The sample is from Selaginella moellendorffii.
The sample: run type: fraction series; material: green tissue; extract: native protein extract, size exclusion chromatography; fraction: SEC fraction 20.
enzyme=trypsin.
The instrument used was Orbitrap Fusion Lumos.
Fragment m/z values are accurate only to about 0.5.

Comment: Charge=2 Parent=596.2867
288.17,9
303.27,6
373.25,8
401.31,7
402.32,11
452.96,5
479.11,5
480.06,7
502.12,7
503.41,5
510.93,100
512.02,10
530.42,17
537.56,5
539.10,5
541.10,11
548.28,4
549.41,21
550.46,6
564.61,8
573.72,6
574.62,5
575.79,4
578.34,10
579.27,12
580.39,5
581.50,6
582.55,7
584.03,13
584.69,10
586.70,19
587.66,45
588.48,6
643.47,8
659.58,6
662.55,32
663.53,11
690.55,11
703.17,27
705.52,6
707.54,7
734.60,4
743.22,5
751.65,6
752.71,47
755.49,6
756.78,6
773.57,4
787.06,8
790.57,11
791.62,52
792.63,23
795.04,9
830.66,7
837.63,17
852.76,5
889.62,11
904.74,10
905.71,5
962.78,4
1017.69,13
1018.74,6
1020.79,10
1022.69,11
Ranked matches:
1) DGDIELM[+15.9949]VQR (high, 99%)
Modified residues: oxidation on M7
Formula: C48H82N14O19S
Precursor mass error: -1.1 ppm
Intensity explained: 40%
Source protein: Alpha-mannosidase (SELMODRAFT_120549, D8SMM2)
Protein's organism: Selaginella moellendorffii
Stretches of unproven order: G2-D3
Labelled peaks:
b_3	288.17
y_2	303.27
b_4	401.31
y_3	402.32
y_7^2	452.96
b_5	530.42
y_9^2	539.10
y_4	549.41
y_4 isotope	550.46
precursor-H2O^2	587.66
b_6	643.47
y_5	662.55
y_5 isotope	663.53
y_6-H2O	773.57
b_7	790.57
y_6	791.62
y_6 isotope	792.63
b_8	889.62
y_7	904.74
y_7 isotope	905.71
b_9	1017.69
b_9 isotope	1018.74